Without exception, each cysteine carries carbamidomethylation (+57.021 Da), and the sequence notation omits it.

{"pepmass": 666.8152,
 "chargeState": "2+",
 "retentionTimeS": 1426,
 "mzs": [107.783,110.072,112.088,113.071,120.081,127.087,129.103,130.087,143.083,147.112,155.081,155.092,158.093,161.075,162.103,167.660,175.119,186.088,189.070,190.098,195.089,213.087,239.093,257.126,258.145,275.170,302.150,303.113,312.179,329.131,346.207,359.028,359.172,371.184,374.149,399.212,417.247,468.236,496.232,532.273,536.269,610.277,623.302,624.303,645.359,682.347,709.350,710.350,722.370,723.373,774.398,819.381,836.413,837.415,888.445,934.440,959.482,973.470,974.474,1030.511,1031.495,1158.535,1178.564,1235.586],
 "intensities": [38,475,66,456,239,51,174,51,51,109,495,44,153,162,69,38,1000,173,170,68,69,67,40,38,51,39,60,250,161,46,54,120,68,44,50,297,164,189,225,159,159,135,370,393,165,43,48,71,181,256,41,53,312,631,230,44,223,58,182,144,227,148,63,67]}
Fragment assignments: 147.112 is y1 +K | 275.170 is y2 +Q | 346.207 is y3 +A | 417.247 is y4 +A | 532.273 is y5 +D | 645.359 is y6 +I | 774.398 is y7 +E | 888.445 is y8 +N | 959.482 is y9 +A | 1030.511 is y10 +A | 189.070 is b2 +GM | 303.113 is b3 +N | 374.149 is b4 +A | 129.103 is y1-H2O | 130.087 is y1-NH3 | 258.145 is y2-NH3 | 161.075 is a2
Matches:
1) GMNAANEIDAAQK	99%
PTMs: none | Share of listed intensity explained: 21% | Bond coverage: 11 of 12 | Precursor neutral mass: 1331.616 Da | Order not shown by the fragments: G1-M2

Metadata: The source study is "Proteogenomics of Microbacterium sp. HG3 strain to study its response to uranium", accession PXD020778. Sample species: Microbacterium sp. Sample conditions: strain: HG3. Digest: trypsin. Instrument | Q Exactive HF.